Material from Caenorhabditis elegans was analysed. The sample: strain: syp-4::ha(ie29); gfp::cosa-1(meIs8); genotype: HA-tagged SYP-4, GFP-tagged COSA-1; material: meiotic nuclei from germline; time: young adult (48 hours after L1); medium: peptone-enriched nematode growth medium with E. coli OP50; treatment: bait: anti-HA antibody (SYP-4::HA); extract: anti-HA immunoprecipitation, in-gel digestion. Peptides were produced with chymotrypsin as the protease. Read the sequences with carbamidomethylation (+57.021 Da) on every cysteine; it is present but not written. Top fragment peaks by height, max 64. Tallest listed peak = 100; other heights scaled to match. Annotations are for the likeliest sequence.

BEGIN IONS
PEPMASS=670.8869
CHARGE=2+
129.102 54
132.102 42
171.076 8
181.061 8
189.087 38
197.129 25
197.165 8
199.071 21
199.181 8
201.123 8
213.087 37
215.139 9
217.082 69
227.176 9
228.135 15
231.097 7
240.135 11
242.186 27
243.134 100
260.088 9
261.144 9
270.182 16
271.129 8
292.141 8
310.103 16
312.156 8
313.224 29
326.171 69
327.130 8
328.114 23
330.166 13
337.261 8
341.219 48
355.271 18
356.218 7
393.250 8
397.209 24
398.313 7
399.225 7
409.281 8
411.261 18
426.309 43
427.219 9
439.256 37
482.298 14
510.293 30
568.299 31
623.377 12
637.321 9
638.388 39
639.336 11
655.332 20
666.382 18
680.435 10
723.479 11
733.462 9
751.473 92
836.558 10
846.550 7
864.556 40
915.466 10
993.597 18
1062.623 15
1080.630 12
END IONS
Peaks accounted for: [(132.102, "y1"), (261.144, "y2"), (915.466, "y8"), (242.186, "b2"), (355.271, "b3"), (426.309, "b4"), (638.388, "b6"), (751.473, "b7"), (864.556, "b8"), (993.597, "b9"), (1080.630, "b10"), (243.134, "y2-H2O"), (330.166, "y3-H2O"), (337.261, "b3-H2O"), (409.281, "b4-NH3"), (733.462, "b7-H2O"), (846.550, "b8-H2O"), (1062.623, "b10-H2O"), (398.313, "a4"), (723.479, "a7"), (836.558, "a8"), (313.224, "int. KIA"), (326.171, "int. PDL"), (356.218, "int. LIE"), (397.209, "int. IAPD"), (439.256, "int. PDLI"), (568.299, "int. PDLIE"), (655.332, "int. PDLIES")]
Putative peptide: LKIAPDLIESEL (firm, 99%)
PTMs: none; Precursor error: -0.5 ppm; Explained intensity: 55%; Bond coverage: 9 of 11; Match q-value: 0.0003; Protein match: Dihydroorotate dehydrogenase (quinone), mitochondrial (dhod-1, O01815); Order not shown by the fragments: L1-K2, P5-D6